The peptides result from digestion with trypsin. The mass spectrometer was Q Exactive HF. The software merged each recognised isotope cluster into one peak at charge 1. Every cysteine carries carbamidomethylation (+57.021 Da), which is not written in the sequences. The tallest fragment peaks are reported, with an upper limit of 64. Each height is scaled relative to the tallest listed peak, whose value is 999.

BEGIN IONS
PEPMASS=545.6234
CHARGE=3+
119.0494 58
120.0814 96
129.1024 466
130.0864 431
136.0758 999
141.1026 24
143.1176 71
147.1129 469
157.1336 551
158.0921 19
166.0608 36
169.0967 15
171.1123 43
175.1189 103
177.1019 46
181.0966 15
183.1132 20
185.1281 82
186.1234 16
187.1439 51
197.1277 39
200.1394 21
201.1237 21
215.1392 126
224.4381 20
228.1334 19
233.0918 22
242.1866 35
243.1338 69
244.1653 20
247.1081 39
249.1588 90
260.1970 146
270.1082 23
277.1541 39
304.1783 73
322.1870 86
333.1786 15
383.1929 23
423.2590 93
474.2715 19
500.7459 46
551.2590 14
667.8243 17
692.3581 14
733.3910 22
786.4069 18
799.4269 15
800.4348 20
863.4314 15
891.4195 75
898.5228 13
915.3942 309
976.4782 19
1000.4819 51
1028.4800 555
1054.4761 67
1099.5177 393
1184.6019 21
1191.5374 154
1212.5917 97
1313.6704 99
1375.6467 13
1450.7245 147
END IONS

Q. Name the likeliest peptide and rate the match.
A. AIHYREEEAIYIK, 99%

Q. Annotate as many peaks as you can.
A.
* 129.1024 = y1-H2O+
* 130.0864 = y1-NH3+
* 136.0758 = imm. Y
* 147.1129 = y1+
* 157.1336 = a2+
* 185.1281 = b2+
* 242.1866 = y2-H2O+
* 249.1588 = internal IY-CO
* 260.1970 = y2+
* 277.1541 = internal IY
* 304.1783 = b3-H2O+
* 322.1870 = b3+
* 423.2590 = y3+
* 1000.4819 = a8+
* 1028.4800 = b8+
* 1099.5177 = b9+
* 1184.6019 = a10+
* 1212.5917 = b10+
* 1313.6704 = y10+
* 1375.6467 = b11+
* 1450.7245 = y11+

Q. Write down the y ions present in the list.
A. y1, y2, y3, y10 and y11.

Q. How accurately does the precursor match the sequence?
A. Taking 545.6227 as the calculated m/z, the error equals +1.2 ppm.

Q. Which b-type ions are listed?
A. b2, b3, b8, b9, b10 and b11.

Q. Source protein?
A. Arp2/3 complex 34 kDa subunit (VDGE_04262, A0A366NYH6), residues 157 to 169 (other genes whose proteins hold it: 1).